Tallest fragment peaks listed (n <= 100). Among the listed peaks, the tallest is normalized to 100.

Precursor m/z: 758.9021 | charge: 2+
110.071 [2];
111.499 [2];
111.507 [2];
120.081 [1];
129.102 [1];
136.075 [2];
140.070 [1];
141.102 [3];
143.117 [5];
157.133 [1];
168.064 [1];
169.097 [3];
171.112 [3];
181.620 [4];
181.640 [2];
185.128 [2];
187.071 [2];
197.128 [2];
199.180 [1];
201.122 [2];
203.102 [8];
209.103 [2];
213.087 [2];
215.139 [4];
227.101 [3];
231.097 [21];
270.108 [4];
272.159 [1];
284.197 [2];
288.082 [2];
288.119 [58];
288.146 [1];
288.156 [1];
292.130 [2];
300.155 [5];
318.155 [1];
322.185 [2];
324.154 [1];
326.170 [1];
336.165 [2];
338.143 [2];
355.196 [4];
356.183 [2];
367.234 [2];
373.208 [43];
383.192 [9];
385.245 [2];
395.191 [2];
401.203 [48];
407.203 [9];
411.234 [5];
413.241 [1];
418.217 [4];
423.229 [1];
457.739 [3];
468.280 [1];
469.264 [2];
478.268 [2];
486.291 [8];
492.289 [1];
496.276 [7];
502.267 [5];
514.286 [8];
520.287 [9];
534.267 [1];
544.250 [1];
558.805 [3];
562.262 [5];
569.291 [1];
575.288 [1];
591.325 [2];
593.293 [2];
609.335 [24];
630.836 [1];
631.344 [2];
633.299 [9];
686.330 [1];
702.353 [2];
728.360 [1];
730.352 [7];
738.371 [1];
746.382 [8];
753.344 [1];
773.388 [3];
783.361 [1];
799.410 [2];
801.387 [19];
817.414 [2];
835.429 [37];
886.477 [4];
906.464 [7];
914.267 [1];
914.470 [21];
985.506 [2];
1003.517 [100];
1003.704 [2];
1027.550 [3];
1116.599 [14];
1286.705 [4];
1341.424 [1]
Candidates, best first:
  TEGIIPAPEPTHAIA (high)
Molecular formula: C68H109N17O22; Mass error: -2.4 ppm; Share of listed intensity explained: 78%; Cleavages seen: 9 of 14; Precursor neutral mass: 1515.790 Da; Peptide ends: one end was not made by the enzyme; Residues whose order the peaks leave open: T1-E2, P10-T11, H12-A15
Peak annotations: 110.071 H immonium | 141.102 PA-CO internal | 143.117 GI-CO internal | 169.097 PA internal | 171.112 GI internal | 185.128 y2-H2O | 187.071 EG internal | 203.102 a2 | 209.103 HA internal | 213.087 b2-H2O | 227.101 PE internal | 231.097 b2 | 270.108 b3-H2O | 284.197 GII internal | 288.119 b3 | 300.155 EGI internal | 318.155 PTH-H2O internal | 322.185 HAI internal | 324.154 PEP internal | 336.165 PTH internal | 373.208 a4 | 383.192 b4-H2O | 395.191 PAPE internal | 401.203 b4 | 407.203 PTHA internal | 411.234 y4 | 413.241 EGII internal | 418.217 y8++ | 486.291 a5 | 496.276 b5-H2O | 502.267 y10++ | 514.286 b5 | 520.287 PTHAI internal | 558.805 y11++ | 562.262 PEPTH internal | 591.325 y6-H2O | 593.293 PAPEPT internal | 609.335 y6 | 633.299 PEPTHA internal | 738.371 y7 | 817.414 y8-H2O | 835.429 y8 | 906.464 y9 | 985.506 y10-H2O | 1003.517 y10 | 1116.599 y11 | 1286.705 y13

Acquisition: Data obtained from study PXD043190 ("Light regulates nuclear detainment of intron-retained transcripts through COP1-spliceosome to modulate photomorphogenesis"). The sample under study is from Arabidopsis thaliana. Protease for the digest: trypsin. These are HCD spectra acquired on Orbitrap Fusion.